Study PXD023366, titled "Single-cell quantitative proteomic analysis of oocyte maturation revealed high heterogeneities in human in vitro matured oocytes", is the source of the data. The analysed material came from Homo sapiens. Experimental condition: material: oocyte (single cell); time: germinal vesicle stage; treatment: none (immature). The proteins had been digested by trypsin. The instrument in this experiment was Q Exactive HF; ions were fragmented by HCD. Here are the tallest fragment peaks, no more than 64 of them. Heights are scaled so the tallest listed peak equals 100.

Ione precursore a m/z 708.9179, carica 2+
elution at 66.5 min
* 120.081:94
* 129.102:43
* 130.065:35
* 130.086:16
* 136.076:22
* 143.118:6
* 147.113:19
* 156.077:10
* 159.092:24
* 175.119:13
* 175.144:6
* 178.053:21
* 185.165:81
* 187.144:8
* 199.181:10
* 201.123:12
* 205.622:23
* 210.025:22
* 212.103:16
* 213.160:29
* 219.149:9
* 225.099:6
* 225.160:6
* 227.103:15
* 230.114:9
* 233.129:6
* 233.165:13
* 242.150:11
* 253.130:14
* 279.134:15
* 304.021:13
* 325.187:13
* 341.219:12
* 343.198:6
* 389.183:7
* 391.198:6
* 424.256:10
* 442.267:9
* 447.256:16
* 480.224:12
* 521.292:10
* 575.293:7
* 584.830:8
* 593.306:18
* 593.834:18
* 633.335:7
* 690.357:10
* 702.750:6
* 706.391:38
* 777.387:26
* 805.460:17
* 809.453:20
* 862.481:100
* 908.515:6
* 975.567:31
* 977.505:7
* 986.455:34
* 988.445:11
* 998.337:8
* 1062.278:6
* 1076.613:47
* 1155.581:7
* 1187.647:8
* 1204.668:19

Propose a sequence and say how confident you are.
VLQTLGVLLTTCR [confident]

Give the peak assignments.
y1 175.12
a2 185.17
b2 213.16
LQT-H2O internal 325.19
b3 341.22
LQT internal 343.20
b4-H2O 424.26
b4 442.27
y4 480.22
y5-H2O 575.29
y5 593.31
y11-H2O++ 593.83
y6 706.39
y7 805.46
y8 862.48
y9 975.57
y10 1076.61
y11-NH3 1187.65
y11 1204.67

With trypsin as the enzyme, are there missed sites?
Zero missed sites.

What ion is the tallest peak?
The ion at m/z 862.481 is y8, corresponding to the last 8 residues (GVLLTTCR), charge 1+.

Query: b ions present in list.
b2, b3 and b4.

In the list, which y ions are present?
y1, y4, y5, y6, y7, y8, y9, y10 and y11.